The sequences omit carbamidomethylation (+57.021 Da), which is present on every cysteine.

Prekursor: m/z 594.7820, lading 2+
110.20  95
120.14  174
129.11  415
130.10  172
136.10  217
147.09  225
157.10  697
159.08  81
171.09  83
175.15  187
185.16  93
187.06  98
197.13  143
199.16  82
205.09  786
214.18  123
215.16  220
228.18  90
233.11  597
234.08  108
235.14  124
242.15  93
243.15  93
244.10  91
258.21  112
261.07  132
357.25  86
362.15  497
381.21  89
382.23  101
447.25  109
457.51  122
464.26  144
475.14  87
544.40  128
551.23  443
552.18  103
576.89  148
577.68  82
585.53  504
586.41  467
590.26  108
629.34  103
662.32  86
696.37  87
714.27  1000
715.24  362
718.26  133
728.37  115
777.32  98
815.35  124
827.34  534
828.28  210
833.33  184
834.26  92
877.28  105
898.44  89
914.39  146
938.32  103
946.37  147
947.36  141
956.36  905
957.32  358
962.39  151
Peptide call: TMEIYSSTTR
Conf.: 0.99
Alternative assignments: none in contention
Mods: none
Chemical formula: C49H81N13O19S
Theoretical neutral mass: 1187.5492 Da
Error: +0.2 ppm
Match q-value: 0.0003
Source protein: Replication factor C subunit 2 (RfC4, P53034)
Species: Drosophila melanogaster
Peak labels: 714.27 (y6), 956.36 (y8), 205.09 (a2), 157.10 (y1-H2O), 233.11 (b2), 827.34 (y7), 585.53 (precursor-H2O^2), 362.15 (b3), 551.23 (y5), 715.24 (y6 iso1), 957.32 (y8 iso1), 215.16 (b2-H2O), 136.10 (Y immonium), 828.28 (y7 iso1), 175.15 (y1), 464.26 (y4), 544.40 (y9^2), 258.21 (y2-H2O), 447.25 (a4 or y4-NH3), 552.18 (y5 iso1), 475.14 (b4)

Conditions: Organisms in this study: Drosophila melanogaster and Homo sapiens. The peptides result from digestion with trypsin. Recorded on Orbitrap Fusion. The fragment scans are low resolution (about ±0.5 m/z).